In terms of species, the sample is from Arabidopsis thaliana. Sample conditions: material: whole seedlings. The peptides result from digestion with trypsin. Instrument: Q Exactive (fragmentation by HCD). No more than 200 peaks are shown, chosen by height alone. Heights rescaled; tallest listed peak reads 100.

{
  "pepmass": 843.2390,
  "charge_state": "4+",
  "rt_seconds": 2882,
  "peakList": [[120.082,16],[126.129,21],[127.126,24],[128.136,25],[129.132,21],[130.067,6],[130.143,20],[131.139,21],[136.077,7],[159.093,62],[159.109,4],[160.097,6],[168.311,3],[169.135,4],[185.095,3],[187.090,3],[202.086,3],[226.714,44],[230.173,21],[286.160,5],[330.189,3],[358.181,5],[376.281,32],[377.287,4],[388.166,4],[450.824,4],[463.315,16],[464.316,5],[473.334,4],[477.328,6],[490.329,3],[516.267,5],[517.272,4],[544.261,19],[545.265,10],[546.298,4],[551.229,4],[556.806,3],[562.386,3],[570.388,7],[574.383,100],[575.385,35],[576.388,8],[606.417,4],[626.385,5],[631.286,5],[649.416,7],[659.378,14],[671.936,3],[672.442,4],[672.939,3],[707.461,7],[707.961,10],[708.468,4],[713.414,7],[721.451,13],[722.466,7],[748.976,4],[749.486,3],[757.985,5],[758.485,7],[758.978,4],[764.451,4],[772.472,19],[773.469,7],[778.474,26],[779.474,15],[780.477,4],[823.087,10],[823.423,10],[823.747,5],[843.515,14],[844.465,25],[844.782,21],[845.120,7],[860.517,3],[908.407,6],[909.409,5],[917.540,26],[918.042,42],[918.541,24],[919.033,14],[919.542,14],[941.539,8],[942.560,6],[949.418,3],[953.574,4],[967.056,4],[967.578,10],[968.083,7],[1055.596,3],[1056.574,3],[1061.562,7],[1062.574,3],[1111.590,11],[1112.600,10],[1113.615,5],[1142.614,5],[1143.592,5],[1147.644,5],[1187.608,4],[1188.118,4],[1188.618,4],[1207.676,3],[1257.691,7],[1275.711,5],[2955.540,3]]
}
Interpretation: (tmt)-VITK(tmt)PLTMATFGDVLNVPSYDSVSK(tmt)
How sure: high
PTMs: a TMT 6/10/11-plex tag on the N-terminus, a TMT 6/10/11-plex tag on K4 and a TMT 6/10/11-plex tag on K25 | Molecular formula: C145[13C]12H256N31[15N]3O44S | Precursor mass error: +11.7 ppm | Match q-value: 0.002 | Residues the ladder does not order: V1-K4, P5-T7, F11-D13, V14-V17, P18-Y20
Peak assignments:
- imm(F), 120.082
- reporter, 126.129
- reporter, 127.126
- reporter, 128.136
- reporter, 129.132
- reporter, 130.143
- reporter, 131.139
- imm(Y), 136.077
- tag ion, 230.173
- y1, 376.281
- y1 isotope, 377.287
- b4²⁺, 450.824
- y2, 463.315
- y2 isotope, 464.316
- y3, 562.386
- b7²⁺, 606.417
- y4, 649.416
- b8²⁺, 671.936
- b8²⁺ isotope, 672.442
- b8²⁺ 2nd isotope, 672.939
- b9²⁺, 707.461
- b9²⁺ isotope, 707.961
- b9²⁺ 2nd isotope, 708.468
- b10-H2O²⁺, 748.976
- b10-H2O²⁺ isotope, 749.486
- b10²⁺, 757.985
- b10²⁺ isotope, 758.485
- b10²⁺ 2nd isotope, 758.978
- y5, 764.451
- b13²⁺, 917.540
- b13²⁺ isotope, 918.042
- b13²⁺ 2nd isotope, 918.541
- b13²⁺ 3rd isotope, 919.033
- y8, 1111.590
- y8 isotope, 1112.600
- y8 2nd isotope, 1113.615